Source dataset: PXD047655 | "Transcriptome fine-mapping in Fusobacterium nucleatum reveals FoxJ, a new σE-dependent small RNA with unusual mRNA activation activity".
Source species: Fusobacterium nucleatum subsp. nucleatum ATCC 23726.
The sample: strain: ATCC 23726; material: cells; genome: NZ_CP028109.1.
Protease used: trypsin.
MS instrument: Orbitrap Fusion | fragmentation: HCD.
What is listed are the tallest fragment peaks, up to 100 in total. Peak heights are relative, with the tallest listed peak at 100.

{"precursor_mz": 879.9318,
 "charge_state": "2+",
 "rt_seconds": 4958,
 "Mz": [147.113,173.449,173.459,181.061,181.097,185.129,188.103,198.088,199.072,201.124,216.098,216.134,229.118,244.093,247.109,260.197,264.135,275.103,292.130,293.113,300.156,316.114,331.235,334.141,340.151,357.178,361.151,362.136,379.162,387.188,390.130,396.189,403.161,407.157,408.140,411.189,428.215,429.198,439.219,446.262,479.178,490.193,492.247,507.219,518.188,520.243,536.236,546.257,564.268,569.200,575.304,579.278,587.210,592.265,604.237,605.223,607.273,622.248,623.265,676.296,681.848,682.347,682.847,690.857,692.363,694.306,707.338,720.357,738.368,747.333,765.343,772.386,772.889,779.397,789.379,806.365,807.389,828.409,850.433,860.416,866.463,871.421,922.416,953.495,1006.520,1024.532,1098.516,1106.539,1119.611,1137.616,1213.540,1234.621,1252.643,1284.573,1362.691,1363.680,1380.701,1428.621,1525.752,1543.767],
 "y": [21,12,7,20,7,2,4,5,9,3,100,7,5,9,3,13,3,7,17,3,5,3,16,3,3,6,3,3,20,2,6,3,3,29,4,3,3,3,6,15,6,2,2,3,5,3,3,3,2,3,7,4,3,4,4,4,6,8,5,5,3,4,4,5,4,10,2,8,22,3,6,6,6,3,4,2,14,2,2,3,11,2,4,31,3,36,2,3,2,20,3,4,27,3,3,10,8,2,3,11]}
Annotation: y1 +K 147.113; y2 +L 260.197; y3 +A 331.235; y4 +D 446.262; y5 +E 575.304; y6 +Y 738.368; y7 +K 866.463; y8 +S 953.495; y9 +A 1024.532; y10 +L 1137.616; y11 +D 1252.643; y12 +Q 1380.701; y12^2 690.857; y13 +Y 1543.767; y13^2 772.386; b2 +SQ 216.098; b3 +Y 379.162; b4 +Q 507.219; b5 +D 622.248; b7 +LA 806.365; b12 1428.621; y6-H2O 720.357; y9-H2O 1006.520; y10-H2O 1119.611; y12-H2O 1362.691; y12-NH3 1363.680; y12-H2O^2 681.848; y12-NH3^2 682.347; y13-H2O 1525.752; b2-H2O 198.088; b2-NH3 199.072; b3-H2O 361.151; b3-NH3 362.136; b4-NH3 490.193; b5-H2O 604.237; b5-NH3 605.223; a2 188.103; precursor-NH3^2 871.421; internal LA 185.129; internal DL-CO 201.124; internal SK 216.134; internal DL 229.118; internal QD 244.093; internal QY-CO 264.135; internal YE-H2O 275.103; internal QY 292.130; internal YE 293.113; internal DLA 300.156; internal EDA 316.114; internal QDL 357.178; internal DLAS 387.188; internal YED-H2O 390.130; internal YQD 407.157; internal YED 408.140; internal QDLA 428.215; internal EDAL 429.198; internal YEDA 479.178; internal YQDL 520.243; internal KYED 536.236; y12-NH3^2 isotope 682.847; y13^2 isotope 772.889
Rank 1: SQYQDLASKYEDALK (99%)
Monoisotopic mass: 1757.8472 Da | Backbone bonds with an ion: 13 of 14 | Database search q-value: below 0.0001 | Protein match: Adhesion protein FadA (fadA2, D5RDZ5) | Protein positions: 89-103 | Protein's organism: Fusobacterium nucleatum | Order taken from the database: S1-Q2